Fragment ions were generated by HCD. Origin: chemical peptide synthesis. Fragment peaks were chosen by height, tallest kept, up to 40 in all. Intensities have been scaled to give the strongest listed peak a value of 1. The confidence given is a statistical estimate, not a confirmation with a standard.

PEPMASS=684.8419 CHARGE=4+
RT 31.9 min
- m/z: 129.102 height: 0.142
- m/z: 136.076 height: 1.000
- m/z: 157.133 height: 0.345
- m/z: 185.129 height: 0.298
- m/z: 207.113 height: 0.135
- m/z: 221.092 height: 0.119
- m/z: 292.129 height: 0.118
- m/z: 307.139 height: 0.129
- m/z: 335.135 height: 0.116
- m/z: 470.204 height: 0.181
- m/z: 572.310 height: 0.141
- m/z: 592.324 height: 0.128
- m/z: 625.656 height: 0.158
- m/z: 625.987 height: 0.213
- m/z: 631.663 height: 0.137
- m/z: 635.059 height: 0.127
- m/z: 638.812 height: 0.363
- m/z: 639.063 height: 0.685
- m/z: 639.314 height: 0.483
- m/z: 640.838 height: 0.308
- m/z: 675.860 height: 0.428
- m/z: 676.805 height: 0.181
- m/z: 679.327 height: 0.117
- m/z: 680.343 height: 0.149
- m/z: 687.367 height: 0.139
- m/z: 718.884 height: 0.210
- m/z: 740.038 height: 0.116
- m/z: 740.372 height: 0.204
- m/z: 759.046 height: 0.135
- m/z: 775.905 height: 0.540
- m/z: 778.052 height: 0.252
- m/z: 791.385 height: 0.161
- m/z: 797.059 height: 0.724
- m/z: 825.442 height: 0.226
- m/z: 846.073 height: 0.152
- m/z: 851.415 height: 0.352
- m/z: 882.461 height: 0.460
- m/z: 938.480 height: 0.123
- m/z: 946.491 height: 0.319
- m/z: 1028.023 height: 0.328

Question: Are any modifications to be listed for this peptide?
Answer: No, none to report.

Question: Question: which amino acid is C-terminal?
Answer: R, arginine.

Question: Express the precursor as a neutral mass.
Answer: 2735.338 Da, the result of (m/z minus 1.00728) times 4.

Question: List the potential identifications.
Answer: LAYGGGYYQNVNGVHASEPVLESRR - 99%

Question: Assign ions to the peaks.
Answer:
136.076: imm(Y)
157.133: a2
185.129: b2
221.092: int(YG)
292.129: int(YQ)
335.135: int(YGGG)
572.310: y10++
638.812: y23++++
639.063: y23++++ isotope
639.314: y23++++ 2nd isotope
640.838: y11++
680.343: precursor-H2O++++
718.884: y13++
740.038: y19+++
740.372: y19+++ isotope
759.046: y20+++
775.905: y14++
778.052: y21+++
797.059: y22+++
825.442: y15++
851.415: y23+++
882.461: y16++
946.491: y17++
1028.023: y18++